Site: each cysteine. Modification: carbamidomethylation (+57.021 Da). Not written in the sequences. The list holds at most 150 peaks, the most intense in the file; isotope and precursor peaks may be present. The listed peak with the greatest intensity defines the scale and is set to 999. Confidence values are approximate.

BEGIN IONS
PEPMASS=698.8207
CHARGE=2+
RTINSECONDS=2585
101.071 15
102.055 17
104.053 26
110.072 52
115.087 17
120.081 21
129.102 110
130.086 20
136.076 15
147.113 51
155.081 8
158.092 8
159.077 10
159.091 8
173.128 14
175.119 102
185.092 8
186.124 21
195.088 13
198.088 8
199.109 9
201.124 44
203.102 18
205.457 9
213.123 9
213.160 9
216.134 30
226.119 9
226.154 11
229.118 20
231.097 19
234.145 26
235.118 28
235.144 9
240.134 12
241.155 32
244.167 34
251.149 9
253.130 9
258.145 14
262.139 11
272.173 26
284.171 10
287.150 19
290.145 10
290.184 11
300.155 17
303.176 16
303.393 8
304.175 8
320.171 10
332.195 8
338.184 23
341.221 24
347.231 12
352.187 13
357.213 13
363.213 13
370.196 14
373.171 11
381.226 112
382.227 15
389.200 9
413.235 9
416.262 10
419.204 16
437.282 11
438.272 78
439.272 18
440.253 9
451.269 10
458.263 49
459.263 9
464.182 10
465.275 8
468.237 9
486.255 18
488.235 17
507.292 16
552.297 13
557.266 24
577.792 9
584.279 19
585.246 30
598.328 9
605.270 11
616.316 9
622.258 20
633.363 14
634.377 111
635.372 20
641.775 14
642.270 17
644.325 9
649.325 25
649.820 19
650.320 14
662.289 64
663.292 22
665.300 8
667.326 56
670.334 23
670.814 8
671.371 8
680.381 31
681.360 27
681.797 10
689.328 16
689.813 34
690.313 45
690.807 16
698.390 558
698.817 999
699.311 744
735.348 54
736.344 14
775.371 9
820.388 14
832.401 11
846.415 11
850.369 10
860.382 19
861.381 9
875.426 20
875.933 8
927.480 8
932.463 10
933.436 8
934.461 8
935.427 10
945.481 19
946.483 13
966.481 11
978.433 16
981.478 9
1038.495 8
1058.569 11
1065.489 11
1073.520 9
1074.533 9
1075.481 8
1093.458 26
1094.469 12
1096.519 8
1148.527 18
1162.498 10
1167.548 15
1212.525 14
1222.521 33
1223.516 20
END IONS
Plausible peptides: no confident match
Measured neutral mass: 1395.627 Da

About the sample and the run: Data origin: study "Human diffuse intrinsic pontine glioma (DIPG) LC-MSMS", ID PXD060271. Material from Homo sapiens was analysed. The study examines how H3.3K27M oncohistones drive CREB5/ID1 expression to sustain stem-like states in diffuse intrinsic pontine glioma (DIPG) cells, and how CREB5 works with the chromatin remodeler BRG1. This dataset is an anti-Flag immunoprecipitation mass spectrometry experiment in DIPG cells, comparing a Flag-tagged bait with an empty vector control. Proteins were digested with trypsin. MS instrument: Q Exactive HF | fragmentation: HCD.